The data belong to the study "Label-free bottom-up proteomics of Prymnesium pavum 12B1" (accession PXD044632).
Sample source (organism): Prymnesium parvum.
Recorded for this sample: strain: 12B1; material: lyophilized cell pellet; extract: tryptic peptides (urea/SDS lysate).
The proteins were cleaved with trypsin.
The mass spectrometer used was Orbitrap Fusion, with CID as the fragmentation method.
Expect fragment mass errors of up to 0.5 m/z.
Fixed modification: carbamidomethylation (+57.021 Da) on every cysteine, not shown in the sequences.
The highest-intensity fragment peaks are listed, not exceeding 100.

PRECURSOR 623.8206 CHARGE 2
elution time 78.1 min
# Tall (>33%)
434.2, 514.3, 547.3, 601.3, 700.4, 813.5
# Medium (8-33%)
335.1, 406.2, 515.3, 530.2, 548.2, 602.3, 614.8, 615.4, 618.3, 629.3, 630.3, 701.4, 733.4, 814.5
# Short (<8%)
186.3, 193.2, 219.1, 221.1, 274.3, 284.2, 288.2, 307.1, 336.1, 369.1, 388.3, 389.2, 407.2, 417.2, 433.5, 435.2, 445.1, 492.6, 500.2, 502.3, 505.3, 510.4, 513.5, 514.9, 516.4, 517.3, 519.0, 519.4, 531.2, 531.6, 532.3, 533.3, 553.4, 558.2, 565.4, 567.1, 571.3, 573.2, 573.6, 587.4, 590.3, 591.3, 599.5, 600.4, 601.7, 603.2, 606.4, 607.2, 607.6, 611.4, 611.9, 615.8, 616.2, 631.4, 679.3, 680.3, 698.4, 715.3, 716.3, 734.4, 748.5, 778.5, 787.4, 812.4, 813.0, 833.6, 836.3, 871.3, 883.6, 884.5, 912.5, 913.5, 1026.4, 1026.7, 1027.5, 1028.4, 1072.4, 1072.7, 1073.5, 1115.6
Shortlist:
  GYNVLADPELR (99%)
Modifications: none; Molecular formula: C55H87N15O18; Precursor mass error: -7.0 ppm; Protein: Glutaredoxin domain-containing protein (AB1Y20_006515, A0AB34J0W2); Neutral mass: 1245.627 Da
Assigned peaks:
mz,ion
193.2,a2
221.1,b2
288.2,y2
335.1,b3
406.2,a4
434.2,b4
435.2,b4 isotope
514.3,y4
530.2,b5-NH3
531.2,b5-NH3 isotope
547.3,b5
548.2,b5 isotope
590.3,a6
600.4,b6-H2O
601.3,b6-NH3
614.8,prec-H2O 2+
618.3,b6
629.3,y5
630.3,y5 isotope
700.4,y6
701.4,y6 isotope
715.3,b7-H2O
716.3,b7-NH3
733.4,b7
734.4,b7 isotope
812.4,b8-H2O
813.5,y7
814.5,y7 isotope
912.5,y8
913.5,y8 isotope